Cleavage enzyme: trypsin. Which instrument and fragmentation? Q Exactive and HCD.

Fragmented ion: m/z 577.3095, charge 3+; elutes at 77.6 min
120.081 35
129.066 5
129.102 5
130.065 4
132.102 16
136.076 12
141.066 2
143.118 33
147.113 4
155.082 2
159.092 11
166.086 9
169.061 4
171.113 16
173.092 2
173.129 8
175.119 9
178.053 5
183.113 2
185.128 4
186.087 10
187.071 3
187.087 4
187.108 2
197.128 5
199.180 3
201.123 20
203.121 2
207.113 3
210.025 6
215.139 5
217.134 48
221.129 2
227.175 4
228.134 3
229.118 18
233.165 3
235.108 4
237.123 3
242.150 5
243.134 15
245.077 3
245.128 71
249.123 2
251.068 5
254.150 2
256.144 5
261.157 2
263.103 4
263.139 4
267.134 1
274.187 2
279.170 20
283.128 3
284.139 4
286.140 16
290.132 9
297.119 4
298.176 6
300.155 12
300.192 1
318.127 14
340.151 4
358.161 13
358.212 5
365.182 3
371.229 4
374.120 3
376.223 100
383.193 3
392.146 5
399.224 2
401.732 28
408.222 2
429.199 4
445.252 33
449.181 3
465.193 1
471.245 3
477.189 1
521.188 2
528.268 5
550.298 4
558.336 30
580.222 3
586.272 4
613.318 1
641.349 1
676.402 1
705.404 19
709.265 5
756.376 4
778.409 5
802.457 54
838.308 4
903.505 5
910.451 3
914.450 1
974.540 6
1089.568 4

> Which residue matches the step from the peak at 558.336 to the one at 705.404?
The two peaks differ by 147.068; this matches phenylalanine (F), residue mass 147.068.

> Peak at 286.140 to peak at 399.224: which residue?
Spacing 113.084 -> leucine or isoleucine (L/I), residue mass 113.084.

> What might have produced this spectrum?
AVDLELDATPFLGNVR
Posterior probability: 99%
Competing matches: none close

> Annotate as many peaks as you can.
| m/z | ion |
|---|---|
| 120.081 | F immonium |
| 143.118 | a2 |
| 171.113 | b2 |
| 175.119 | y1 |
| 274.187 | y2 |
| 286.140 | b3 |
| 300.155 | int(LDA) |
| 340.151 | int(DLE-H2O) |
| 358.161 | int(DLE) |
| 358.212 | int(PFL) |
| 371.229 | a4 |
| 399.224 | b4 |
| 401.732 | y7^2 |
| 429.199 | int(ELDA) |
| 445.252 | y4 |
| 471.245 | int(DLEL) |
| 528.268 | b5 |
| 558.336 | y5 |
| 641.349 | b6 |
| 705.404 | y6 |
| 756.376 | b7 |
| 802.457 | y7 |
| 903.505 | y8 |
| 910.451 | b9-H2O |
| 974.540 | y9 |
| 1089.568 | y10 |